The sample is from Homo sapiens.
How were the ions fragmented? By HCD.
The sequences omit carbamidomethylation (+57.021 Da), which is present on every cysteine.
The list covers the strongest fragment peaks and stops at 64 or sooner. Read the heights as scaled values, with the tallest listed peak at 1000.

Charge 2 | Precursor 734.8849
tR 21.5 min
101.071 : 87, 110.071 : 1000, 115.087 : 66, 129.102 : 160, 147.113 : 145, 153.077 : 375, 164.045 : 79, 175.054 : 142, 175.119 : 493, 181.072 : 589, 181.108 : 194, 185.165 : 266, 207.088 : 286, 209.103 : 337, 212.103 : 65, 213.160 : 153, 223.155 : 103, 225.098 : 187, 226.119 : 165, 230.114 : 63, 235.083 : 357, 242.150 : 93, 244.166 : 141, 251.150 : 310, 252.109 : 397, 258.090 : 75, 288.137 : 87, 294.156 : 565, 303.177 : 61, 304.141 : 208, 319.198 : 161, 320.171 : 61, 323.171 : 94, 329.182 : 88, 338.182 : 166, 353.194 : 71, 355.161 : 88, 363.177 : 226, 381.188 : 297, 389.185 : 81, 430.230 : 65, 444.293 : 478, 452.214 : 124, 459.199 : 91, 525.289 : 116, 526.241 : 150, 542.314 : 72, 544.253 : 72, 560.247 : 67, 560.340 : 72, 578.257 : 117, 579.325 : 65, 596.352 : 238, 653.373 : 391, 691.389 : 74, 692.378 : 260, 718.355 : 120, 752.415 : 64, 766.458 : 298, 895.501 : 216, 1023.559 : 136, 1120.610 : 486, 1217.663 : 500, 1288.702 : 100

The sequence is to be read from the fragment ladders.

Since the precursor at m/z 734.8849 has charge 2+, its neutral mass is 1467.755 Da.

Take water plus a proton (19.018) as the start and read the y series from the C-terminus:
y1 175.119: +156.101 = R
y2 303.177: +128.058 = Q
y 596.352: +293.175 = a mass that would fit H + R
y 653.373: +57.021 = G
y 766.458: +113.085 = L/I
y 895.501: +129.043 = E
y 1023.559: +128.058 = Q
y 1120.610: +97.051 = P
y 1217.663: +97.053 = P
y 1288.702: +71.039 = A
Gap from the last y ion to MH+: 180.06 = H with the terminal +43.01

b-ion ladder, read starting at the N-terminus, from a single proton (1.007):
b1 181.072: +180.065 = H with the terminal +43.01
b2 252.109: +71.037 = A

Together the steps give (+43.01)-HAPPQELG[293.175]QR, with each open stretch written as its mass. L = Leu or Ile.

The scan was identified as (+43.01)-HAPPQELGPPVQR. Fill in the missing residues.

293.175 = PPV (calculated 293.174)
Peptide mass: 1467.758 Da (calculated).

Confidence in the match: near certain, 99%
Ions assigned: Imm-Q 101.071, Imm-H 110.071, a1 153.077, y1 175.119, b1 181.072, internal-PQ 226.119, b2 252.109, y2 303.177, internal-PPQ 323.171, internal-PQE 355.161, internal-PPQE 452.214, y5-NH3 579.325, y5 596.352, y6 653.373, y7 766.458, y8 895.501, y9 1023.559, y10 1120.610, y11 1217.663, y12 1288.702